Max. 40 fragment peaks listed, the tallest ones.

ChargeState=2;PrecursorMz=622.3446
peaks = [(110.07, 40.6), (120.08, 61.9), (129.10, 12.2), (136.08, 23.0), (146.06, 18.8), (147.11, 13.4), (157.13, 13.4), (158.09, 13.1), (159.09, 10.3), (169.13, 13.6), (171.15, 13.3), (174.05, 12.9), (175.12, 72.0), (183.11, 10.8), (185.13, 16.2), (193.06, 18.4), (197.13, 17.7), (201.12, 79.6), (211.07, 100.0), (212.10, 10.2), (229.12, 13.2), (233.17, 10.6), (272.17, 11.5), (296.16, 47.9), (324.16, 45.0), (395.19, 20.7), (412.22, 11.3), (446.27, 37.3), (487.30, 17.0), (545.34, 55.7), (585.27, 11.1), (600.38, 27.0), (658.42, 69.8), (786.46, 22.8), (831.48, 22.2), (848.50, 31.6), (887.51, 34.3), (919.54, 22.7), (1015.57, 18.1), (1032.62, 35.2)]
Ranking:
- DIQTWIQAIR, 99%
PTMs: none
Monoisotopic mass: 1242.6721 Da
Intensity explained: 27%
Bonds covered: 6 of 9
Residues the ladder does not order: D1-I2, Q7-I9
Annotated peaks: 175.12 -> y1 +R | 487.30 -> y4 +QAI | 600.38 -> y5 +I | 786.46 -> y6 +W | 887.51 -> y7 +T | 1015.57 -> y8 +Q | 229.12 -> b2 +DI | 158.09 -> y1-NH3 | 201.12 -> a2 | 159.09 -> immonium W

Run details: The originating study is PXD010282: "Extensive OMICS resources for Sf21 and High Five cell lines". Species in the dataset: Spodoptera frugiperda and Trichoplusia ni. Recorded for this sample: strain: Sf21; material: cells; extract: tryptic peptides, high pH reversed-phase prefractionated; method: MaxQuant Andromeda peak list, HCD FTMS. Digestion enzyme: trypsin. Fragments with a clear isotope pattern were recalculated as singly charged ions.